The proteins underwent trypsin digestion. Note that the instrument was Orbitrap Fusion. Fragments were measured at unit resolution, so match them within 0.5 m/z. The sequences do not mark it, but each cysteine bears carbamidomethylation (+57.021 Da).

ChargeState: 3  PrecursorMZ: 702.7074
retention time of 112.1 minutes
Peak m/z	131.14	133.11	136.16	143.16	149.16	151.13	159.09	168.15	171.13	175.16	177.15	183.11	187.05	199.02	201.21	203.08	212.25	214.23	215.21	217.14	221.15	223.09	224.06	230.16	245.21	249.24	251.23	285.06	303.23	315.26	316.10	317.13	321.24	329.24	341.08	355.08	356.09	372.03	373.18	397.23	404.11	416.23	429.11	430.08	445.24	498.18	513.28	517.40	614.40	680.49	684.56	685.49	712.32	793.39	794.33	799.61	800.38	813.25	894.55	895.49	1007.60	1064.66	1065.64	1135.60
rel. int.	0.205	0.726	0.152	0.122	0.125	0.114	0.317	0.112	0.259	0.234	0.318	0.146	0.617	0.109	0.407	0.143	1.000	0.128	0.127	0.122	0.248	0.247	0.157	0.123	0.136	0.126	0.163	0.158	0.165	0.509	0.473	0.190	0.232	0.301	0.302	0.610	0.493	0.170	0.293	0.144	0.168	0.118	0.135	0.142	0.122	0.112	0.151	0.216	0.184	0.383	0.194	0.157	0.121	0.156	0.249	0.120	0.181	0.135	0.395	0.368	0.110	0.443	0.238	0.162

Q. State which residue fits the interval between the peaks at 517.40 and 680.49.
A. For a gap of 163.09, the match is tyrosine (Y), with residue mass 163.06.

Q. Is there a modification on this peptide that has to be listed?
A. No reportable modification.

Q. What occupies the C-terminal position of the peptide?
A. Arginine [R].

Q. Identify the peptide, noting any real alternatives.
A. DAEVTAAAELAGITLYLTGAR - 0.99

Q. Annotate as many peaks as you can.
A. b2 at 187.05; y10 at 1064.66; y8 at 894.55; y6 at 680.49; a2 at 159.09; y10 isotope at 1065.64; y1 at 175.16; y5 at 517.40; y3 at 303.23; y11 at 1135.60; y7 at 793.39; Imm-Y at 136.16; b4-H2O or y7 2+ at 397.23; b5-H2O at 498.18; y9 at 1007.60

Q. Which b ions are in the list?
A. b2.

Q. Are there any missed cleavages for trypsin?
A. Zero missed sites.

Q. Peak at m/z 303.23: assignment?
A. m/z 303.23 is y3: the last 3 residues (GAR), charge 1+.

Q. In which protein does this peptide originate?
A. Bifunctional purine biosynthesis protein PurH (purH, I7GFE4), residues 503 to 523.